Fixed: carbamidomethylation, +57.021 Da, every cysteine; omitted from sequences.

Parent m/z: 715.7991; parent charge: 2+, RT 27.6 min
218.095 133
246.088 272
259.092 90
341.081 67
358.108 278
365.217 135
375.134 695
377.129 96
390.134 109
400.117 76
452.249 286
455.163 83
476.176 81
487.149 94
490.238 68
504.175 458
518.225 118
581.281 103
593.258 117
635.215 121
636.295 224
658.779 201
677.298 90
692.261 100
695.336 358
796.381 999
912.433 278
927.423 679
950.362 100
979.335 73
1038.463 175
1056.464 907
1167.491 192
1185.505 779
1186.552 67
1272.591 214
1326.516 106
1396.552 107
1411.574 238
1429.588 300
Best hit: NMEEMTNESFAK, 99%
PTMs: none
Calculated monoisotopic mass: 1429.5854 Da
Error: -1.2 ppm
Explained intensity: 75%
Bonds covered: 8 of 11
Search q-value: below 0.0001
Residues the ladder does not order: N7-E8, F10-K12
Peaks accounted for:
- 796.381: y7
- 1056.464: y9
- 1185.505: y10
- 375.134: b3
- 927.423: y8
- 504.175: b4
- 695.336: y6
- 452.249: y4
- 358.108: b3-NH3
- 246.088: b2
- 658.779: y11^2
- 1167.491: y10-H2O
- 1038.463: y9-H2O
- 365.217: y3
- 218.095: a2
- 635.215: b5
- 593.258: y10^2
- 390.134: internal MEE
- 487.149: b4-NH3
- 259.092: internal EE
- 476.176: a4
- 979.335: b8

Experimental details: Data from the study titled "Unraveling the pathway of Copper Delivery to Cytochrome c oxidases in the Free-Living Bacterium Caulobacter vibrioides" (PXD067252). The sample is from Caulobacter vibrioides NA1000. Recorded for this sample: strain: NA1000; material: whole cells. Digestion: trypsin. The peptides were measured on timsTOF Pro.